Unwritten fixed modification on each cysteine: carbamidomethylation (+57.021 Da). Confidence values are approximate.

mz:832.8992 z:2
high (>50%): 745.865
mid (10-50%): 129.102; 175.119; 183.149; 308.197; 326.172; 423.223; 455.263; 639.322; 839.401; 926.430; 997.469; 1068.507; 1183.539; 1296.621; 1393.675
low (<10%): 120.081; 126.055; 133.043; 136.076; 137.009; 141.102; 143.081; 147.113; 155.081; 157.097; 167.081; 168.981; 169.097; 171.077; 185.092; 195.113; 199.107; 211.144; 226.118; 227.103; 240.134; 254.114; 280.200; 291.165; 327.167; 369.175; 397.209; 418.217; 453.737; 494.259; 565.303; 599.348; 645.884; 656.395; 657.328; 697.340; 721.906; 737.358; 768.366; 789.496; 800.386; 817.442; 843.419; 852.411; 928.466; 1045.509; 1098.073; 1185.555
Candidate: SSPPIDAASAEPYGFR
Certainty: secure, 99%
Cleavages seen: 11 of 15 | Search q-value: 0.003 | Precursor neutral mass: 1663.784 Da | Residues whose order the peaks leave open: P12-F15
Matched peaks: 120.081 immonium F, 136.076 immonium Y, 143.081 internal AA, 157.097 internal SP-CO, 167.081 internal SP-H2O, 175.119 y1, 183.149 internal PI-CO, 185.092 internal SP, 195.113 internal PP, 199.107 internal EP-CO, 211.144 internal PI, 227.103 internal EP, 254.114 b3-H2O, 308.197 internal PPI, 326.172 internal PID, 369.175 b4, 397.209 internal PIDA, 423.223 internal PPID, 494.259 internal PPIDA, 639.322 y5, 697.340 y13(2+), 737.358 y14-NH3(2+), 745.865 y14(2+), 768.366 y6, 839.401 y7, 926.430 y8, 997.469 y9, 1068.507 y10, 1183.539 y11, 1296.621 y12, 1393.675 y13

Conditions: Species listed for the study: Macaca mulatta and Rattus norvegicus. Proteins were proteolysed with trypsin. Note that the instrument was Q Exactive.